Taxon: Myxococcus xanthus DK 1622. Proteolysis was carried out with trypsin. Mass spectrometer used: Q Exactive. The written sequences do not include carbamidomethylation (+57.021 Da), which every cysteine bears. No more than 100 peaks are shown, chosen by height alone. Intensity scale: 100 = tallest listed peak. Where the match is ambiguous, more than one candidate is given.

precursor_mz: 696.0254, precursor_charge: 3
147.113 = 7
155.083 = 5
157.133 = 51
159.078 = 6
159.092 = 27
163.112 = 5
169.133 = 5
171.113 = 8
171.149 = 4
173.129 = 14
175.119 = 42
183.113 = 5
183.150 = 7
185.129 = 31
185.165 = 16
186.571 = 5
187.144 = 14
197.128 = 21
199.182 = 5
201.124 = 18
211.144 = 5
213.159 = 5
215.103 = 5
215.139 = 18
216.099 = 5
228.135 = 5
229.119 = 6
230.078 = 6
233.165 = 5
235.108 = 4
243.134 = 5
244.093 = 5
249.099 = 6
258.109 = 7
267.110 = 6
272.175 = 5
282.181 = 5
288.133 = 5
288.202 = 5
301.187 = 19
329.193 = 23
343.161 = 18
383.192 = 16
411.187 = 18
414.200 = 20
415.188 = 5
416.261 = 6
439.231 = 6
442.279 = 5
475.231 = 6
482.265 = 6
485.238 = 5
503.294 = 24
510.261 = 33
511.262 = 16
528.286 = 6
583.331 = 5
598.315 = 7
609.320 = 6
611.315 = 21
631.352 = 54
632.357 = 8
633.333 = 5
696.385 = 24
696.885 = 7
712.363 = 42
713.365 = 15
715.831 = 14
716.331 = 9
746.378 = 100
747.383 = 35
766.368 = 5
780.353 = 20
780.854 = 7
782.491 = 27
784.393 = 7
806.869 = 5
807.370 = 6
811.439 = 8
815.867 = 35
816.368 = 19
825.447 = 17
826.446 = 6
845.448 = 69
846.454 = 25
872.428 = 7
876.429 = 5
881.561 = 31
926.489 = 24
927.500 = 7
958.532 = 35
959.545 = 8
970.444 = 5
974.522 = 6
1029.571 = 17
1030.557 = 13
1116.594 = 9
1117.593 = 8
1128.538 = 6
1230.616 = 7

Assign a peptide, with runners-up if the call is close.
AINDLAGEWSALVDQSQLR
Confidence: almost certain

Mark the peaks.
746.378 is y6; 845.448 is y7; 631.352 is y5; 157.133 is a2; 175.119 is y1; 958.532 is y8; 747.383 is y6 13C; 510.261 is b5-NH3; 185.129 is b2; 159.092 is imm W; 846.454 is y7 13C; 503.294 is y4; 414.200 is b4; 201.124 is internal DL-CO; 343.161 is internal IND; 1029.571 is y9; 185.165 is internal LV-CO; 511.262 is b5-NH3 13C; 1116.594 is y10; 1117.593 is y10 13C; 632.357 is y5 13C; 784.393 is b8; 258.109 is internal AGE; 598.315 is b6; 1128.538 is b11; 230.078 is internal ND; 229.119 is internal DL; 416.261 is y3; 159.078 is internal SA; 213.159 is internal LV; 215.103 is internal VD; 228.135 is internal IN; 766.368 is b8-H2O; 216.099 is internal QS; 288.202 is y2; 244.093 is internal DQ

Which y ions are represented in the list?
y1, y2, y3, y4, y5, y6, y7, y8, y9 and y10.

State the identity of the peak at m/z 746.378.
The ion observed at m/z 746.378 is y6. It represents the last 6 residues (DQSQLR), charge 1+.